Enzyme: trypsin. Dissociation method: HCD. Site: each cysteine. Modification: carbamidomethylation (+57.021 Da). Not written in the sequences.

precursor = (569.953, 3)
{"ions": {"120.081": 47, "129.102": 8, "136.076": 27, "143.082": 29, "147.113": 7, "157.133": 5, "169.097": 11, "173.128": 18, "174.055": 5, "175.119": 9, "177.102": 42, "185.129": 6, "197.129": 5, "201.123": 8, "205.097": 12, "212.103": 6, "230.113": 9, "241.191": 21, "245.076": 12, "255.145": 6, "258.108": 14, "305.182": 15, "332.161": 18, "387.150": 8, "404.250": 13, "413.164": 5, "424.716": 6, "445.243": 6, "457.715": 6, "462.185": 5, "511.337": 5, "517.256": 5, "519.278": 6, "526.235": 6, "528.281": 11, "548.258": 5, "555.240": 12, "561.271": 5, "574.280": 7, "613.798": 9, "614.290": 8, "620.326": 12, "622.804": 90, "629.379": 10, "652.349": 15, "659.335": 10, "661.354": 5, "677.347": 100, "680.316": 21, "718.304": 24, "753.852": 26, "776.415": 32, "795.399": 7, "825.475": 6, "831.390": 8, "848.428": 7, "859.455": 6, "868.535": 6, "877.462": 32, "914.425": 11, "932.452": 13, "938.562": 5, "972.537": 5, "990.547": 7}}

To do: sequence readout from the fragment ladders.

Precursor record: m/z 569.953 | charge 3+ | neutral mass 1706.837 Da.

Take water plus a proton (19.018) as the start and read the y series from the C-terminus:
y1 147.113: +128.095 = K
y3 305.182: +158.069 = maybe A + S, or G + T; order not shown
y4 404.250: +99.068 = V
y5 519.278: +115.028 = D
y6 620.326: +101.048 = T
y7 677.347: +57.021 = G
y8 776.415: +99.068 = V
y9 877.462: +101.047 = T
y10 990.547: +113.085 = L/I
From the end of the y ladder to the whole peptide (MH+): 717.30 = a gap that this step does not resolve

The b series goes from the N-terminus, and its starting value is a proton (1.007):
b2 143.082: +142.075 = a gap consistent with A + A
b3 258.108: +115.026 = D
b4 387.150: +129.042 = E
b6 555.240: +168.090 = maybe A + P; order not shown
b7 718.304: +163.064 = Y
b8 831.390: +113.086 = L/I

The steps fix <142.075>DE<168.090>YLTVGTDV<158.069>K, where a mass stands for residues that they leave open. L = Leu or Ile.

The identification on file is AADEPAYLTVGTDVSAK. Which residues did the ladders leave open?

Gap 142.075 -> AA (142.074)
Gap 168.090 -> PA (168.090)
Gap 158.069 -> SA (158.069)
Total: 1706.836 Da calculated, 1706.837 Da from the precursor.

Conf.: firm
Fragment matches: 129.102 (y1-H2O); 136.076 (imm Y); 143.082 (b2); 147.113 (y1); 169.097 (int PA); 201.123 (y2-NH3); 230.113 (a3); 245.076 (int DE); 258.108 (b3); 305.182 (y3); 332.161 (int PAY); 387.150 (b4); 404.250 (y4); 413.164 (int ADEP); 445.243 (int PAYL); 519.278 (y5); 555.240 (b6); 620.326 (y6); 652.349 (y13-H2O^2); 659.335 (y7-H2O); 661.354 (y13^2); 677.347 (y7); 718.304 (b7); 776.415 (y8); 831.390 (b8); 859.455 (y9-H2O); 877.462 (y9); 914.425 (b9-H2O); 972.537 (y10-H2O); 990.547 (y10)